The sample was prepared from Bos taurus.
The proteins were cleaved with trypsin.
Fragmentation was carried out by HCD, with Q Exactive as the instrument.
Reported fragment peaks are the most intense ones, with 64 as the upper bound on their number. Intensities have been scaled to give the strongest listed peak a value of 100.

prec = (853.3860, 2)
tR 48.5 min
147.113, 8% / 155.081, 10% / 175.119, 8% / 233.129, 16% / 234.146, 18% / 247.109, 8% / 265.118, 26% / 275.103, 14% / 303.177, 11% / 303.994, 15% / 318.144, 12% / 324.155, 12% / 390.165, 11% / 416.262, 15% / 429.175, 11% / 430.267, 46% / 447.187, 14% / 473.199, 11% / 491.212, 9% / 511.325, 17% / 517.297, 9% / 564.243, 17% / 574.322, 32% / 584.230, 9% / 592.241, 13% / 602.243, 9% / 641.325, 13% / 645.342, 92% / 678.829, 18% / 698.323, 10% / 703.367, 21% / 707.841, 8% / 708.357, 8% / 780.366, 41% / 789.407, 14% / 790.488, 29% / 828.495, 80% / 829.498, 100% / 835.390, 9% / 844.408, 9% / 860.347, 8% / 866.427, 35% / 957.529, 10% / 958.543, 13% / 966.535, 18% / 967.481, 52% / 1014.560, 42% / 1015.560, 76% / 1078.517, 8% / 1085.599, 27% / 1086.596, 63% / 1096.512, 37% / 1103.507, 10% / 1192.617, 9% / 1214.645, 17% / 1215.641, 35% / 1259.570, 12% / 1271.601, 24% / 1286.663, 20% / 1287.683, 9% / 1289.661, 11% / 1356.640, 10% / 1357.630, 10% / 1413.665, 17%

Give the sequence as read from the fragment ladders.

Taking the precursor at m/z 853.3860 with its charge of 2+, we get a neutral mass of 1704.757 Da.

We read the y series from the C-terminus, starting from water plus a proton (19.018):
y1 147.113: +128.095 = K
y2 234.146: +87.033 = S
y4 430.267: +196.121 = a gap that could be P + V
y5 517.297: +87.030 = S
y6 574.322: +57.025 = G
y7 703.367: +129.045 = E
y8 866.427: +163.060 = Y
y9 967.481: +101.054 = T
y10 1096.512: +129.031 = E
y11 1259.570: +163.058 = Y
y12 1356.640: +97.070 = P
y13 1413.665: +57.025 = G
Last y -> MH+ (whole peptide): 292.10 = a gap that could be E + Y

So far the sequence reads [292.10]GPYETYEGS[196.121]SK, with masses in place of the unread parts.

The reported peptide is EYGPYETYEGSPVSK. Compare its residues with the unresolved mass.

292.10 = EY (calculated 292.106)
196.121 = PV (calculated 196.121)
Its calculated mass is 1704.752 Da, and the precursor gives 1704.757.

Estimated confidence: 99%
Interpreted peaks:
  147.113 y1
  234.146 y2
  265.118 a2
  275.103 b2-H2O
  318.144 internal-YGP
  390.165 internal-PYE
  429.175 b4-H2O
  430.267 y4
  447.187 b4
  517.297 y5
  574.322 y6
  592.241 b5-H2O
  678.829 y12(2+)
  698.323 y13-H2O(2+)
  703.367 y7
  866.427 y8
  967.481 y9
  1078.517 y10-H2O
  1096.512 y10
  1259.570 y11
  1356.640 y12
  1413.665 y13
Probable second peptide in the scan: TSSGSAEAGEPTTLLQR (2+, m/z 852.93): y1 175.119, y2 303.177, y3 416.262, b6 491.212, y7 828.495, y9 1014.560, y10 1085.599, y11 1214.645